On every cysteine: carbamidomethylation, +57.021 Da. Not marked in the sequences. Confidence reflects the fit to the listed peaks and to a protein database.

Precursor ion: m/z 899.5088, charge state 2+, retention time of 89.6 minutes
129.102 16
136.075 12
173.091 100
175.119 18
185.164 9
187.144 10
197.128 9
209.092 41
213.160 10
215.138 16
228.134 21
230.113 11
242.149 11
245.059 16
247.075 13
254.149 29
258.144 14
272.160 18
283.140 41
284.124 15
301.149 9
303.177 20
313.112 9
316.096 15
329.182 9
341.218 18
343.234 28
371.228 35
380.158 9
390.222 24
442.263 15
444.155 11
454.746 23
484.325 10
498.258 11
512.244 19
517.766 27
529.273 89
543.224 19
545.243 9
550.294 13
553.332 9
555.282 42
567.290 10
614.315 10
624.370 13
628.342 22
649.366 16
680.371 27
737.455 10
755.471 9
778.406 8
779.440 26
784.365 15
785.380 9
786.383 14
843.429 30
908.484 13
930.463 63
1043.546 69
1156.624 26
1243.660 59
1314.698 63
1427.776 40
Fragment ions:
y1: 175.119
y2: 303.177
y4: 529.273
y5: 628.342
y7: 843.429
y8: 930.463
y9: 1043.546
y10: 1156.624
y11: 1243.660
y12: 1314.698
y13: 1427.776
b2: 215.138
b3: 272.160
b4: 371.228
b8: 755.471
y4-NH3: 512.244
b2-H2O: 197.128
b3-H2O: 254.149
b7-H2O: 624.370
b8-H2O: 737.455
a2: 187.144
a4: 343.234
int VI-CO: 185.164
int VI: 213.160
int QV: 228.134
int TGV: 258.144
int GVIA: 341.218
Leading candidate: ITGVIASLLSSQVPEQR (very high)
Calculated mass: 1796.9996 Da
Precursor error: +1.9 ppm
Backbone bonds with an ion: 13 of 16
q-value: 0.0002
Stretches of unproven order: I1-T2, S11-Q12, P14-E15

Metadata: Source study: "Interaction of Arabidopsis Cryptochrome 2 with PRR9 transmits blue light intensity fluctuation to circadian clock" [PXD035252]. Taxon: Arabidopsis thaliana. Conditions of this sample: genotype: PRR9:PRR9-GFP transgenic; material: seedlings; treatment: blue light 40 µmol m-2 s-1; time: 5 h blue light from ZT0 (ZT5); medium: MS medium with 3% sucrose; extract: GFP-Trap immunoprecipitation of PRR9-GFP, on-bead trypsin digest. Enzyme: trypsin. Data were collected with HCD fragmentation on Orbitrap Fusion Lumos.